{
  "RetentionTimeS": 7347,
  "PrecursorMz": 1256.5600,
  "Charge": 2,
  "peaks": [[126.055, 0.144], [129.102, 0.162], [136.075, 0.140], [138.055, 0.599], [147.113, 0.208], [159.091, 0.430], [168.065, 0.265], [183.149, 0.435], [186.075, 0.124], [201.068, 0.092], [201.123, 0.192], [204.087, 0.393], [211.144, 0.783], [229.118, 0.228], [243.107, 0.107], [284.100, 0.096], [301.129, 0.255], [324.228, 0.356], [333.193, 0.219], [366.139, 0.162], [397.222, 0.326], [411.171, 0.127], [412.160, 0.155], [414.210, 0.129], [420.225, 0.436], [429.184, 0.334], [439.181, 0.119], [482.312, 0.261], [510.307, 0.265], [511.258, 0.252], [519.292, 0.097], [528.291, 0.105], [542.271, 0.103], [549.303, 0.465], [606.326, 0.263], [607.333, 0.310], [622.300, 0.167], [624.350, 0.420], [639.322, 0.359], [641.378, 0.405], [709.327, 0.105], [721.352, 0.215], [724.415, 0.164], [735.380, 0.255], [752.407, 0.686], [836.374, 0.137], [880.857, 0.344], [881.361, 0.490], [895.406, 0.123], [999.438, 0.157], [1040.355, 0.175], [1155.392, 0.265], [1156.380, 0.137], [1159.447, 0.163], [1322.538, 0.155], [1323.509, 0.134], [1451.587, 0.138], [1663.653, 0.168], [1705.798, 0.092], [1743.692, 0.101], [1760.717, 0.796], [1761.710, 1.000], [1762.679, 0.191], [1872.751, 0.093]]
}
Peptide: LPIWNQPPDEYC[Carbamidomethyl]YDDSVSWK (99%)
Calculated monoisotopic mass: 2511.1053 Da
Mass error: +0.1 ppm
Share of listed intensity explained: 64%
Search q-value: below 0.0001
Protein match: Ammonium transporter Rh type A (Rhag, Q9QUT0)
Neutral mass: 2511.105 Da
Marked peaks:
- 147.113: y1
- 333.193: y2
- 420.225: y3
- 519.292: y4
- 606.326: y5
- 721.352: y6
- 836.374: y7
- 999.438: y8
- 1322.538: y10
- 1451.587: y11
- 1663.653: y13
- 1760.717: y14
- 880.857: y14 2+
- 211.144: b2
- 324.228: b3
- 510.307: b4
- 624.350: b5
- 752.407: b6
- 129.102: y1-H2O
- 1743.692: y14-NH3
- 735.380: b6-NH3
- 183.149: a2
- 482.312: a4
- 724.415: a6
- 243.107: internal NQ
- 301.129: internal WN
- 397.222: internal PIW
- 414.210: internal IWN
- 439.181: internal PPDE
- 542.271: internal IWNQ
- 639.322: internal PIWNQ
- 136.075: imm Y
- 159.091: imm W
- 881.361: y14 2+ iso1
- 1761.710: y14 iso1

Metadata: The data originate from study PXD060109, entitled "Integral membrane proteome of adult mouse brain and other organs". Sample: Mus musculus. Digestion: trypsin.